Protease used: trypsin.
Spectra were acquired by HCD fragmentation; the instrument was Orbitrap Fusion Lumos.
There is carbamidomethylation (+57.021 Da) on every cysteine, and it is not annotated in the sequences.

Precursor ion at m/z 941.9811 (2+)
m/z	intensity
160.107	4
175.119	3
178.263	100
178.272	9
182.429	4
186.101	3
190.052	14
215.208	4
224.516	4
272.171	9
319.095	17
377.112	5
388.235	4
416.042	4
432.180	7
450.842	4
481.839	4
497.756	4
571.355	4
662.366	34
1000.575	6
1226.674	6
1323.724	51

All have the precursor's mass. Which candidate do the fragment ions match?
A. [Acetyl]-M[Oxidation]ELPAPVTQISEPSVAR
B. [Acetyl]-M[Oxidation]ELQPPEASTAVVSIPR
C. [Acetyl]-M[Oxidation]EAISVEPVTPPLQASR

B; [Acetyl]-M[Oxidation]ELQPPEASTAVVSIPR.

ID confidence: very strong, 99%
Assigned peaks:
- 175.119: y1 +R
- 272.171: y2 +P
- 571.355: y5 +VSI
- 1000.575: y10
- 1226.674: y12 +PE
- 1323.724: y13 +P
- 662.366: y13++
- 190.052: b1 +[Acetyl]-M[Oxidation]
- 319.095: b2 +E
- 432.180: b3 +L